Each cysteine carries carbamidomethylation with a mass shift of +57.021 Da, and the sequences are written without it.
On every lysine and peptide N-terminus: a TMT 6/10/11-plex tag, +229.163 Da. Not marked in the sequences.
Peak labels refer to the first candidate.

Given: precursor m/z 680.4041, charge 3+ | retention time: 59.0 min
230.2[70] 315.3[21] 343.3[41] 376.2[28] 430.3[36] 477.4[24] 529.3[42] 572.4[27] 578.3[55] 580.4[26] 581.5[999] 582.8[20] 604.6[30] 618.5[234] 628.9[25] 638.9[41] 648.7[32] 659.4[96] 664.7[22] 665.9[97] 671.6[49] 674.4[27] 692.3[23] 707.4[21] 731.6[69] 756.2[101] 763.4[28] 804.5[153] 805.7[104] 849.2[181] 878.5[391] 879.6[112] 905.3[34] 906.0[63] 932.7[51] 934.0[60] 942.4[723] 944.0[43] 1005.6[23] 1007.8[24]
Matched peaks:
mz,ion
376.2,y1
477.4,y2
578.3,y3
707.4,y4
804.5,y5
581.5,y6^2+
638.9,y7^2+
756.2,y9^2+
805.7,y10^2+
849.2,y11^2+
343.3,b1
430.3,b2
529.3,b3
692.3,b4
763.4,b5
878.5,b6
618.5,b7^2+
731.6,b9^2+
315.3,a1
879.6,b6 iso1
Shortlist: {"LSVYADKPETTK": 0.99}
Mods: only the fixed ones; Formula: C84[13C]12H158N17[15N]3O27; Calculated monoisotopic mass: 2038.1919 Da; Mass error: -0.7 ppm; Share of listed intensity explained: 64%; Cleavages seen: 11 of 11; Taxon: Homo sapiens; Precursor neutral mass: 2038.190 Da; Peptide ends: one end was not made by the enzyme; Residues whose order the peaks leave open: none

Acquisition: The sample was taken from Homo sapiens. The sample: material: bronchoalveolar lavage fluid supernatant; mixed groups: active TB pretreatment and end of treatment in one TMT set; extract: albumin and IgG depleted, C18 StageTip fractionated peptides; fraction: fraction 6. Protein cleavage by trypsin. Spectra were recorded on Orbitrap Fusion Lumos using CID fragmentation. Expect fragment mass errors of up to 0.5 m/z.